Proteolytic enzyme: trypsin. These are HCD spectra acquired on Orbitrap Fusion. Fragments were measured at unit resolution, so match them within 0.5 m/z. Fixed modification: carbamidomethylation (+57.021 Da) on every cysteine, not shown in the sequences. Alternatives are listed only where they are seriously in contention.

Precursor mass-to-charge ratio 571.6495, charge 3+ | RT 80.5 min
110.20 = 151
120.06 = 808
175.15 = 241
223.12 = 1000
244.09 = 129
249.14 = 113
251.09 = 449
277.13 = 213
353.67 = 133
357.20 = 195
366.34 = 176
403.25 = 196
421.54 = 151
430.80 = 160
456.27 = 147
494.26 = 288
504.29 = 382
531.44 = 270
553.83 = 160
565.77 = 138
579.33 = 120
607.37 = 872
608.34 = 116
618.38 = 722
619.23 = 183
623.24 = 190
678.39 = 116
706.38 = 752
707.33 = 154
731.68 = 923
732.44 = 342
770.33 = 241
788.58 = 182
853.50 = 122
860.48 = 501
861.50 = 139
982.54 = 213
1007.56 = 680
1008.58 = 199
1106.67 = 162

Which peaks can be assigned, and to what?
223.12 a2, 731.68 y13(2+) or y6, 607.37 b6, 120.06 immonium F, 706.38 b7, 618.38 y5, 1007.56 y8, 860.48 y7, 251.09 b2, 504.29 y8(2+), 494.26 b5, 531.44 y4, 175.15 y1, 770.33 b14(2+), 982.54 b9, 1008.58 y8+i, 403.25 y3, 619.23 y5+i, 788.58 y14(2+), 366.34 y6(2+), 1106.67 y9, 430.80 y7(2+), 553.83 y9(2+), 707.33 b7+i, 861.50 y7+i, 565.77 parent-H2O(3+), 353.67 b7(2+), 853.50 b8, 579.33 a6, 608.34 b6+i

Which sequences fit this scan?
HIGDALVFELSKVER - high

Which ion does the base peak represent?
Peak at m/z 223.12, assigned a2: the first 2 residues (HI), charge 1+, minus CO.

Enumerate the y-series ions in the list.
y1, y3, y4, y5, y6, y7, y8, y9 and y14.